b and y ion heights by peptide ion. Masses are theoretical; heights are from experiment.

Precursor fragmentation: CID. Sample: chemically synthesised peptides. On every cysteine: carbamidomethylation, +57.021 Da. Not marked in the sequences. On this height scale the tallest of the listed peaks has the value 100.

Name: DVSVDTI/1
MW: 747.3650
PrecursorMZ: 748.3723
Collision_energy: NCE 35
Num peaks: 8
215.103 2 b2
302.135 19 b3
348.177 3 y3
401.203 15 b4
447.245 5 y4
516.230 50 b5
534.277 22 y5
617.278 100 b6

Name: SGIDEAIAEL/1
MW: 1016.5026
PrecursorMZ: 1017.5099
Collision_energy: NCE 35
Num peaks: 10
332.182 1 y3
373.172 3 b4
502.214 3 b5
516.303 5 y5
573.251 15 b6
645.345 2 y6
686.336 40 b7
757.373 43 b8
873.456 1 y8
886.415 100 b9

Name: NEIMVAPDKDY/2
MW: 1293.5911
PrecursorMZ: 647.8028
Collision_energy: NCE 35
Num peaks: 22
244.093 18 b2
297.108 6 y2
354.664 4 y6++
357.177 47 b3
425.203 11 y3
488.217 27 b4
499.752 1 b9++
526.260 5 y9++
540.230 3 y4
557.266 29 b10++
587.286 49 b5
590.781 3 y10++
637.283 75 y5
658.323 15 b6
708.320 100 y6
755.376 1 b7
807.388 45 y7
870.403 4 b8
938.429 56 y8
998.498 8 b9
1051.513 25 y9
1113.525 37 b10

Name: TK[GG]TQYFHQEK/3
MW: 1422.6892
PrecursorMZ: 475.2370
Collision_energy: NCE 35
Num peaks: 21
147.113 4 y1
271.140 10 y4++
276.155 3 y2
287.153 3 b4++
344.193 16 b2
368.685 3 b5++
404.214 8 y3
426.206 12 y6++
442.219 8 b6++
445.241 7 b3
490.235 2 y7++
510.749 4 b7++
541.273 100 y4
573.299 11 b4
574.778 14 b8++
639.299 24 b9++
661.828 12 y9++
688.341 10 y5
736.362 7 b5
851.405 7 y6
883.431 3 b6

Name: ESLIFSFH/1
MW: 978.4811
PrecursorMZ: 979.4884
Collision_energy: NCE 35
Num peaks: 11
303.145 17 y2
330.166 11 b3
390.177 45 y3
443.250 22 b4
537.246 100 y4
590.318 9 b5
650.330 50 y5
677.350 28 b6
763.414 29 y6
824.419 39 b7
850.446 30 y7

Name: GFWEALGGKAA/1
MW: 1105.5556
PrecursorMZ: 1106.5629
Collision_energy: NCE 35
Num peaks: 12
403.230 5 y5
516.314 6 y6
520.219 2 b4
587.351 8 y7
591.256 9 b5
704.340 22 b6
716.394 7 y8
761.362 16 b7
818.383 24 b8
902.473 6 y9
946.478 17 b9
1017.515 100 b10

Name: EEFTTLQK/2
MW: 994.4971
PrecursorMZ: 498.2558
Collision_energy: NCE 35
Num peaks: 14
147.113 10 y1
245.155 4 y4++
259.092 3 b2
275.171 96 y2
369.213 22 y6++
388.255 4 y3
406.161 7 b3
433.735 5 y7++
489.303 100 y4
590.351 34 y5
608.256 11 b5
721.340 46 b6
849.399 31 b7
866.462 4 y7

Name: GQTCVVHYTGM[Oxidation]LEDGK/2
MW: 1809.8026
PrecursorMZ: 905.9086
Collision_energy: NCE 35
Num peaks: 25
319.161 14 y3
448.204 14 y4
546.234 14 b5
561.288 14 y5
645.302 14 b6
682.829 7 y12++
708.323 7 y6
762.845 21 y13++
765.345 29 y7
782.361 64 b7
804.345 7 b14++
813.369 64 y14++
832.856 7 b15++
866.392 57 y8
945.425 43 b8
1029.456 64 y9
1046.472 29 b9
1103.494 29 b10
1166.515 100 y10
1250.529 14 b11
1265.583 57 y11
1363.613 14 b12
1364.651 21 y12
1492.656 21 b13
1607.683 57 b14

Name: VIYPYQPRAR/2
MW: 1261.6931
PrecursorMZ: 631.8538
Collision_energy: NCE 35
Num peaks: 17
213.160 10 b2
246.156 3 y2
314.188 2 y5++
376.223 2 b3
395.720 3 y6++
402.257 2 y3
444.246 89 y7++
473.276 2 b4
499.310 18 y4
525.778 100 y8++
582.320 16 y9++
764.398 1 b6
790.432 5 y6
887.485 43 y7
1017.552 4 b8
1050.548 10 y8
1088.589 8 b9

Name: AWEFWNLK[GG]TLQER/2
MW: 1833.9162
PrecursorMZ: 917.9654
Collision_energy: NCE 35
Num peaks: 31
258.124 2 b2
304.162 8 y2
387.166 11 b3
432.220 28 y3
444.749 3 y6++
501.291 2 y7++
534.235 14 b4
545.304 26 y4
558.312 3 y8++
645.817 2 b9++
646.352 100 y5
651.352 6 y9++
702.359 4 b10++
720.314 19 b5
724.886 37 y10++
766.388 2 b11++
789.407 30 y11++
834.357 9 b6
882.447 8 y12++
888.490 80 y6
947.441 22 b7
1001.574 38 y7
1115.617 76 y8
1189.579 30 b8
1290.627 7 b9
1301.696 44 y9
1403.711 15 b10
1448.765 17 y10
1531.769 8 b11
1577.807 5 y11
1660.812 6 b12